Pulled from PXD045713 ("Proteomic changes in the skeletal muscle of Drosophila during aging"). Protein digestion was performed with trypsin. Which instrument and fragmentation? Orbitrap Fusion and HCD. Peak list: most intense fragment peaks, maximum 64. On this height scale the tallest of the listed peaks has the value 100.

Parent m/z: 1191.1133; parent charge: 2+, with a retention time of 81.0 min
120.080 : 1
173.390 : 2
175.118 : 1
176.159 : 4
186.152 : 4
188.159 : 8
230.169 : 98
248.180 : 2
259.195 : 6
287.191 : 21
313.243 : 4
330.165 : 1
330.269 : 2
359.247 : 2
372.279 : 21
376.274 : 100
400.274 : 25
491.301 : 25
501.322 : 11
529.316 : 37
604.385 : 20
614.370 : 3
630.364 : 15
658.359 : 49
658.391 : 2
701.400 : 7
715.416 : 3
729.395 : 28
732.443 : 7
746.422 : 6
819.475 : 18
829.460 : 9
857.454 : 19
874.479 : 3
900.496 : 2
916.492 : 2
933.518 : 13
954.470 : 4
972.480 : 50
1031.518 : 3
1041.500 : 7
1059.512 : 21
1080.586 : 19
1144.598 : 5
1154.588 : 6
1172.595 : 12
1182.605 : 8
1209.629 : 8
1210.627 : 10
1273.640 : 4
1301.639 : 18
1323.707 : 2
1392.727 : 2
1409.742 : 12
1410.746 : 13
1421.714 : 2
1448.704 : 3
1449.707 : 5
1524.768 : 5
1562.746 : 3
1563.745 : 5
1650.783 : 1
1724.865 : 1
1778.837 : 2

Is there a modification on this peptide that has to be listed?
Yes, namely a TMT 6/10/11-plex tag on the N-terminus and a TMT 6/10/11-plex tag on K17.

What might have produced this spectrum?
(tmt)-GLEEAQDSLEFNSQLDK(tmt)
Conf.: 0.99

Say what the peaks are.
120.080 [F immonium], 230.169 [tag ion], 259.195 [a1], 287.191 [b1], 330.165 [internal SLE], 359.247 [y1-NH3], 372.279 [a2], 376.274 [y1], 400.274 [b2], 491.301 [y2], 501.322 [a3], 529.316 [b3], 604.385 [y3], 630.364 [a4], 658.359 [b4], 701.400 [a5], 715.416 [y4-NH3], 729.395 [b5], 732.443 [y4], 819.475 [y5], 829.460 [a6], 857.454 [b6], 916.492 [y6-NH3], 933.518 [y6], 954.470 [b7-H2O], 972.480 [b7], 1031.518 [a8], 1041.500 [b8-H2O], 1059.512 [b8], 1080.586 [y7], 1144.598 [a9], 1154.588 [b9-H2O], 1172.595 [b9], 1182.605 [p-NH3²⁺], 1209.629 [y8], 1210.627 [y8+i], 1273.640 [a10], 1301.639 [b10], 1392.727 [y10-NH3], 1409.742 [y10], 1410.746 [y10+i], 1448.704 [b11], 1449.707 [b11+i], 1524.768 [y11], 1562.746 [b12], 1563.745 [b12+i]

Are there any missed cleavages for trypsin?
No.

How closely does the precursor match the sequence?
m/z calculated: 1191.1155. Resulting error: -1.8 ppm.

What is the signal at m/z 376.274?
The ion y1 accounts for m/z 376.274: the last residue (K), charge 1+.